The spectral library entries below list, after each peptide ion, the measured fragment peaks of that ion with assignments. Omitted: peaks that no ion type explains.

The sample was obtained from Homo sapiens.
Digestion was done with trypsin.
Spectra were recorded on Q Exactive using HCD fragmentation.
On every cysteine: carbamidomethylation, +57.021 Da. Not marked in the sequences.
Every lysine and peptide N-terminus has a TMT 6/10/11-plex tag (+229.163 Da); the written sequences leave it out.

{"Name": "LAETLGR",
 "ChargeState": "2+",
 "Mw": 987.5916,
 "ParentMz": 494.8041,
 "peak_list": [[112.087,43,"Imm-R-NH3"],[158.093,82,"y1-NH3"],[175.119,164,"y1"],[215.115,52,"y2-NH3"],[230.171,646,"whole tag"],[315.260,287,"a1"],[328.195,1000,"y3-NH3"],[343.255,795,"b1"],[414.293,48,"b2"],[446.273,64,"y4"],[543.335,121,"b3"],[626.372,39,"b4-H2O"],[644.382,127,"b4"],[646.352,73,"y6"]]}
Estimated probability: 0.95

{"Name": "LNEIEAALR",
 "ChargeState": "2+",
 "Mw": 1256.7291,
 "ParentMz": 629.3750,
 "peak_list": [[102.056,236,"Imm-E"],[112.088,76,"Imm-R-NH3"],[158.093,163,"y1-NH3"],[175.120,661,"y1"],[230.171,1000,"whole tag"],[271.177,118,"y2-NH3"],[288.203,85,"y2"],[315.260,148,"a1"],[343.255,198,"b1"],[430.281,208,"y4"],[457.298,76,"b2"],[558.346,98,"a3"],[559.325,77,"y5"],[586.340,287,"b3"],[672.407,179,"y6"],[699.423,224,"b4"],[828.467,307,"b5"],[899.505,218,"b6"],[915.494,216,"y8"],[970.544,202,"b7"]]}
Estimated probability: 0.99

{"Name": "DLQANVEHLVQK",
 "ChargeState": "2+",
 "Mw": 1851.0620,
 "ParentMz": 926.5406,
 "peak_list": [[110.072,274,"Imm-H"],[230.171,1000,"whole tag"],[345.198,478,"b1"],[376.277,506,"y1"],[430.290,91,"a2"],[458.282,234,"b2"],[487.313,62,"y2-NH3"],[504.335,383,"y2"],[558.349,97,"a3"],[568.799,139,"b8++"],[586.340,372,"b3"],[603.405,402,"y3"],[625.345,82,"b9++"],[657.378,201,"b4"],[716.489,242,"y4"],[743.431,70,"a5"],[754.443,34,"y11++"],[771.421,370,"b5"],[842.496,76,"a6"],[853.555,263,"y5"],[870.486,257,"b6"],[917.530,110,"p-H2O++"],[918.028,201,"p-NH3++"],[982.601,166,"y6"],[999.535,373,"b7"],[1081.656,86,"y7"],[1108.598,102,"a8"],[1136.591,261,"b8"],[1195.700,74,"y8"],[1221.678,33,"a9"],[1249.671,194,"b9"],[1266.727,110,"y9"],[1348.740,90,"b10"],[1377.757,65,"y10-NH3"],[1476.792,65,"b11"],[1507.882,88,"y11"]]}
Estimated probability: 0.99

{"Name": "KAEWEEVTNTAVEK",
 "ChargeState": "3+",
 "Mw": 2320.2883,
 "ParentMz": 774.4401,
 "peak_list": [[230.170,1000,"whole tag"],[376.276,520,"y1"],[394.258,144,"b3++"],[487.302,108,"b4++"],[505.319,297,"y2"],[551.819,284,"b5++"],[604.388,232,"y3"],[616.341,619,"b6++"],[665.875,183,"b7++"],[675.425,219,"y4"],[707.393,84,"b8-H2O++"],[716.402,86,"b8++"],[768.760,55,"p-NH3+++"],[776.471,131,"y5"],[890.517,85,"y6"],[991.556,151,"y7"],[1102.630,63,"b5"],[1231.674,110,"b6"]]}
Estimated probability: 0.99

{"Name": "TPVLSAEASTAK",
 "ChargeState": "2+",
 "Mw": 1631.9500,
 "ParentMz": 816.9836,
 "peak_list": [[169.133,87,"internal-PV-CO"],[197.129,103,"internal-PV"],[230.171,1000,"whole tag"],[303.224,272,"a1"],[310.214,40,"internal-PVL"],[331.218,616,"b1"],[376.277,397,"y1"],[447.314,135,"y2"],[499.344,97,"a3"],[527.339,157,"b3"],[548.360,95,"y3"],[612.425,24,"a4"],[635.398,140,"y4"],[640.429,114,"b4"],[706.430,188,"y5"],[727.451,70,"b5"],[798.479,53,"b6"],[807.980,101,"p-H2O++"],[808.470,69,"p-NH3++"],[835.471,98,"y6"],[906.512,92,"y7"],[927.531,66,"b7"],[993.541,217,"y8"],[998.565,55,"b8"],[1106.626,122,"y9"],[1302.749,287,"y11"]]}
Estimated probability: 0.99

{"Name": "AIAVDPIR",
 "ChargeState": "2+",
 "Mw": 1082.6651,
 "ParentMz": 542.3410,
 "peak_list": [[112.087,25,"Imm-R-NH3"],[158.093,50,"y1-NH3"],[175.119,372,"y1"],[183.150,110,"internal-PI-CO"],[211.144,47,"internal-PI"],[230.171,302,"whole tag"],[271.178,47,"y2-NH3"],[273.213,91,"a1"],[301.208,209,"b1"],[367.245,49,"y3-H2O"],[368.229,123,"y3-NH3"],[383.724,39,"y7-NH3++"],[385.257,1000,"y3"],[386.300,34,"a2"],[414.292,167,"b2"],[425.243,22,"internal-VDPI"],[483.260,20,"y4-NH3"],[485.330,225,"b3"],[556.404,27,"a4"],[584.398,100,"b4"],[670.384,26,"y6"],[699.425,583,"b5"],[783.474,25,"y7"]]}
Estimated probability: 0.98